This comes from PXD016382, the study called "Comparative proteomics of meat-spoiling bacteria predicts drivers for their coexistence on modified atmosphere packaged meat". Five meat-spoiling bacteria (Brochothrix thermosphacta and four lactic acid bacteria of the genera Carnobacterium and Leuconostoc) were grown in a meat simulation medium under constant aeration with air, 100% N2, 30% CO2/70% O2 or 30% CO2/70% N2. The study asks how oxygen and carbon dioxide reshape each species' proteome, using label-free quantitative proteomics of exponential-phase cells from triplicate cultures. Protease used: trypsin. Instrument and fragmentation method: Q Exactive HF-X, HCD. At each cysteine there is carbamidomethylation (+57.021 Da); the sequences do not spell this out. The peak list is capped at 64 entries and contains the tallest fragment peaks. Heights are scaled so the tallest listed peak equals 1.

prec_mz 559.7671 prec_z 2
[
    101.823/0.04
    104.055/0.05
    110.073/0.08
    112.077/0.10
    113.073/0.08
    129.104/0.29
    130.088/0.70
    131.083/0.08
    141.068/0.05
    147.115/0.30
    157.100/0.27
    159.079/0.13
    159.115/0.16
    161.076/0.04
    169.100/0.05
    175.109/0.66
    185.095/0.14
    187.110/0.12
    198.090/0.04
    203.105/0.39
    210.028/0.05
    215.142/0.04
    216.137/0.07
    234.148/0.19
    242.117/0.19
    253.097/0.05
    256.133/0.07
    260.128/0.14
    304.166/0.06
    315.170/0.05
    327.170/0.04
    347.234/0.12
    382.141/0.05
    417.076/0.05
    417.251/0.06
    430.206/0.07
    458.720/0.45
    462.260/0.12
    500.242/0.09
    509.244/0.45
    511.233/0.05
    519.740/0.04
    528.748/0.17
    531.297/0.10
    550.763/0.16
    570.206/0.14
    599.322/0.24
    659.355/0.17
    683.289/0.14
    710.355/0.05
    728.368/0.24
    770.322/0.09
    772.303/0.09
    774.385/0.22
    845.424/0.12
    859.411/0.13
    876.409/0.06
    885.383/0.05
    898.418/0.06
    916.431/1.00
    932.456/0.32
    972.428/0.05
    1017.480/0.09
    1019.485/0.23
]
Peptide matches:
* TTGMEHDLSK (0.99)
PTMs: none; Mass error: +11.0 ppm; Matched intensity: 69%; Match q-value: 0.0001; Source protein: Flavocytochrome c (RAK27_07835, A0AAW9K2B2); Organism: Carnobacterium maltaromaticum; Measured neutral mass: 1117.520 Da
Peak labels: 104.055 (imm(M)); 110.073 (imm(H)); 129.104 (y1-H2O); 130.088 (y1-NH3); 131.083 (int TG-CO); 141.068 (int TG-H2O); 147.115 (y1); 159.079 (int TG); 175.109 (a2); 185.095 (b2-H2O); 203.105 (b2); 216.137 (y2-H2O); 234.148 (y2); 242.117 (b3-H2O); 253.097 (int HD); 260.128 (b3); 347.234 (y3); 382.141 (int EHD); 430.206 (y7++); 458.720 (y8++); 462.260 (y4); 500.242 (y9-H2O++); 509.244 (y9++); 550.763 (parent-H2O++); 599.322 (y5); 710.355 (y6-H2O); 728.368 (y6); 772.303 (b7); 859.411 (y7); 885.383 (b8); 898.418 (y8-H2O); 916.431 (y8); 972.428 (b9); 1017.480 (y9)